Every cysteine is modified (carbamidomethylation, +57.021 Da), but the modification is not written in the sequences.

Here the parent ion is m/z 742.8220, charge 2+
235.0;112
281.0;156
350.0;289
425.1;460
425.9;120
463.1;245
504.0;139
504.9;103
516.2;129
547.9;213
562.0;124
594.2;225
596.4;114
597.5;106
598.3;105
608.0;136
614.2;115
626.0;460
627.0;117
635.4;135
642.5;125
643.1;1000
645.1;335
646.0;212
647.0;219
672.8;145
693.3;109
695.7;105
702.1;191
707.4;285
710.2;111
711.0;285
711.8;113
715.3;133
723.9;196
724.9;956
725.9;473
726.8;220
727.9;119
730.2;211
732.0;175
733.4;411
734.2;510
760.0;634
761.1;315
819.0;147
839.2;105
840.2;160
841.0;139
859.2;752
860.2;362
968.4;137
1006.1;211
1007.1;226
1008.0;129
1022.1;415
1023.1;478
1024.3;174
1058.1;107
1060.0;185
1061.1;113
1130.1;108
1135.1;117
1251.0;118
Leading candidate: M[+15.9949]SDLYVDGYSYR
Match confidence: very strong, 99%
Also possible: nothing close
PTMs: oxidation on M1
Formula: C65H93N15O23S
Calculated mass: 1483.6289 Da
Mass error: +0.3 ppm
Bond coverage: 7 of 11
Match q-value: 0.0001
Measured neutral mass: 1483.629 Da
Residues the ladder does not order: M1-S2, G8-Y9, S10-R12
Assignments:
724.9  b6
859.2  y7
760.0  y6
725.9  b6 13C
626.0  b5
425.1  y3
1022.1  y8
733.4  precursor-H2O 2+
860.2  y7 13C
645.1  y5
761.1  y6 13C
350.0  b3
463.1  b4
1060.0  b9
840.2  b7
608.0  b5-H2O
425.9  y3 13C
627.0  b5 13C
1061.1  b9 13C
235.0  b2

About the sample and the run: Cleavage enzyme: trypsin. Peptides were fragmented with CID. Fragment tolerance: 0.5 m/z.